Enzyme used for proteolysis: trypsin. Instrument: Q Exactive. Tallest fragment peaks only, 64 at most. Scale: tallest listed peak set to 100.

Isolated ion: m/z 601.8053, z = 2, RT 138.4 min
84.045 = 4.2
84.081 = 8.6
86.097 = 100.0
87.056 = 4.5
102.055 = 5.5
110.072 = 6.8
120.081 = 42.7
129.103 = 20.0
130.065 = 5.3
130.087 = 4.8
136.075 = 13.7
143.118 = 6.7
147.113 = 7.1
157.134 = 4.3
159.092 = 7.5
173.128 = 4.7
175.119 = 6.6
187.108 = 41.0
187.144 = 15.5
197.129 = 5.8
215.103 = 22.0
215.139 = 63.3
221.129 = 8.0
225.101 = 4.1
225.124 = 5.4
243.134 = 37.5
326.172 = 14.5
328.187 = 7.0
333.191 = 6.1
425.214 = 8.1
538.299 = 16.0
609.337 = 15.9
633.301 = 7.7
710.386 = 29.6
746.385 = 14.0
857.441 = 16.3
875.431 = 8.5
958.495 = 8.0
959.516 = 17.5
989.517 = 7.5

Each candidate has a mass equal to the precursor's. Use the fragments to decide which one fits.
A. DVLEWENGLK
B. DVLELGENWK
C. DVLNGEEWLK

The answer is B. Matches among the b and y ions: 5 for A, 7 for B and 4 for C.

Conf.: 0.99
Peak labels:
ion	m/z
y1	147.113
y2	333.191
y5	633.301
y6	746.385
y7	875.431
b2	215.103
b3	328.187
y1-H2O	129.103
y1-NH3	130.087
a2	187.108
imm E-H2O	84.045
imm K-NH3	84.081
imm L/I	86.097
imm N	87.056
imm E	102.055
imm W	159.092